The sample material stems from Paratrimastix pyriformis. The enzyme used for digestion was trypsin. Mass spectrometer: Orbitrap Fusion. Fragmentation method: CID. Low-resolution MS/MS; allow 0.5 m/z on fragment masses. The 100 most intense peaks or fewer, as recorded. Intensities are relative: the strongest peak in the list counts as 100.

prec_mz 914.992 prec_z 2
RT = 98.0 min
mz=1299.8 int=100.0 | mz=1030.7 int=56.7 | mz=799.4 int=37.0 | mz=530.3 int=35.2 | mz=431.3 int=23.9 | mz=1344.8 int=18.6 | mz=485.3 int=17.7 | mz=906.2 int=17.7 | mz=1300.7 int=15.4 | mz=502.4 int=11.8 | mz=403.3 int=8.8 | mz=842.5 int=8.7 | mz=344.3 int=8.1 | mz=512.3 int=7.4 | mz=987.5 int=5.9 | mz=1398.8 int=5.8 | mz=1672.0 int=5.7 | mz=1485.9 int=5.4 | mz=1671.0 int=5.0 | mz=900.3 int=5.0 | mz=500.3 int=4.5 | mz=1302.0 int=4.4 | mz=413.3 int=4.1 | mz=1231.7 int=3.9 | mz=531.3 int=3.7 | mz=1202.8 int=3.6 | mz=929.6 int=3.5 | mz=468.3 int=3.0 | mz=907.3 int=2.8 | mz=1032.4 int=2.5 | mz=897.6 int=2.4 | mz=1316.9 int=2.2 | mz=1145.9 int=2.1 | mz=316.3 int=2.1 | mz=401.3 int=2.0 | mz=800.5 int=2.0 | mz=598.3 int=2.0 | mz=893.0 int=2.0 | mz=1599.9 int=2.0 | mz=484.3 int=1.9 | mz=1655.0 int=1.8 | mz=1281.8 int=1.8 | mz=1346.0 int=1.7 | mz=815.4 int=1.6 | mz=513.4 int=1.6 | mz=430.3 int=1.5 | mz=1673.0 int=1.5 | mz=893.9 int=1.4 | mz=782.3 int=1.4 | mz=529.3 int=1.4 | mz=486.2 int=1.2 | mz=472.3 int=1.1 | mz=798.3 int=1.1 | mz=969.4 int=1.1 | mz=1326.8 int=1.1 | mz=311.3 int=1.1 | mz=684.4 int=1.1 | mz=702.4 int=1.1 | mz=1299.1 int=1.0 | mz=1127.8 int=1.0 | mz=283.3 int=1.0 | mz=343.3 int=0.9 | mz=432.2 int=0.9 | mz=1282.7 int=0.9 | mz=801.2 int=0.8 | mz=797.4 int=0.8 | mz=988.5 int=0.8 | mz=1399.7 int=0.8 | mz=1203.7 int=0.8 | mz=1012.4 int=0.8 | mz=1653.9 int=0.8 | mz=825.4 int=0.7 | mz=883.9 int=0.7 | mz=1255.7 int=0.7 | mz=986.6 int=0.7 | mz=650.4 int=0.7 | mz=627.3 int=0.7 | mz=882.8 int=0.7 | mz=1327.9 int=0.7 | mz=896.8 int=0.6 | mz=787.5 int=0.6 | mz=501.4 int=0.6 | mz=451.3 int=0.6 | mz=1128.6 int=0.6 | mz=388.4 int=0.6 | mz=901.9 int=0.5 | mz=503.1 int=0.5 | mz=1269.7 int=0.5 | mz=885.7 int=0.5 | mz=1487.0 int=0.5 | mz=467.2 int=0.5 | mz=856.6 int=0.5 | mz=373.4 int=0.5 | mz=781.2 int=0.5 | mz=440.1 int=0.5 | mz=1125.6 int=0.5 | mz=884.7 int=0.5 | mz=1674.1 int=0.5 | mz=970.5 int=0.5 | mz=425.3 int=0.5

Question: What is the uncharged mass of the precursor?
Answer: The calculation (m/z − 1.00728) × 2 returns 1827.969 Da.

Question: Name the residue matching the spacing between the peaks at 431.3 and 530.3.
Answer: The match is valine (V): gap 99.0, residue mass 99.1.

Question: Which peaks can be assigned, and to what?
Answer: 316.3 a1; 344.3 b1; 403.3 a2; 413.3 b2-H2O; 431.3 b2; 432.2 b2 isotope; 468.3 y5-NH3; 485.3 y5; 486.2 y5 isotope; 502.4 a3; 512.3 b3-H2O; 530.3 b3; 531.3 b3 isotope; 598.3 y6; 799.4 b6; 800.5 b6 isotope; 842.5 y8; 900.3 b7; 906.2 precursor-H2O^2; 929.6 y9; 987.5 b8; 988.5 b8 isotope; 1030.7 y10; 1145.9 y11; 1202.8 y12; 1203.7 y12 isotope; 1231.7 b10; 1299.8 y13; 1300.7 y13 isotope; 1316.9 a11; 1344.8 b11; 1346.0 b11 isotope; 1398.8 y14; 1399.7 y14 isotope; 1485.9 y15; 1487.0 y15 isotope

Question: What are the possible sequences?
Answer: [+229.1629]-NSVPGDTSPFIPGGVR (0.99)

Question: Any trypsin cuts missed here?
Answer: None were missed.

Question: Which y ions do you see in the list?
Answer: y5, y6, y8, y9, y10, y11, y12, y13, y14 and y15.

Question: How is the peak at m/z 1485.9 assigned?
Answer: m/z 1485.9 is labelled y15, which refers to the last 15 residues (SVPGDTSPFIPGGVR), charge 1+.

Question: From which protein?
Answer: Serine hydroxymethyltransferase (PAPYR_1430, M4QUY1), residues 385 to 400.